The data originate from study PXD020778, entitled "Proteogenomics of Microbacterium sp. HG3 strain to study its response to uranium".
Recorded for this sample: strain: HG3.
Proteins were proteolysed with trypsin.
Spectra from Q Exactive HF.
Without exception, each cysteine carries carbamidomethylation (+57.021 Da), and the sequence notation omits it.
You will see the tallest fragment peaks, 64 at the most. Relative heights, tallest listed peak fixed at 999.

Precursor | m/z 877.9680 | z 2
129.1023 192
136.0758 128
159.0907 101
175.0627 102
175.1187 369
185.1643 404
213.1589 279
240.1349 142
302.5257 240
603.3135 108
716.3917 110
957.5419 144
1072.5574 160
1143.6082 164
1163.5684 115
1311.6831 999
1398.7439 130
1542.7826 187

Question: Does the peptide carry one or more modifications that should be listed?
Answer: None to report.

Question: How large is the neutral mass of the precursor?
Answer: It is 1753.921 Da, since (m/z − 1.00728) × 2 gives that value.

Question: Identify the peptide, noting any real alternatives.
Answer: VLGSSPAADQLIEAVER
Confidence in the match: 0.99

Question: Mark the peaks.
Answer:
175.1187 y1
185.1643 a2
213.1589 b2
240.1349 int. PAA
603.3135 y5
716.3917 y6
957.5419 y8
1072.5574 y9
1143.6082 y10
1311.6831 y12
1398.7439 y13
1542.7826 y15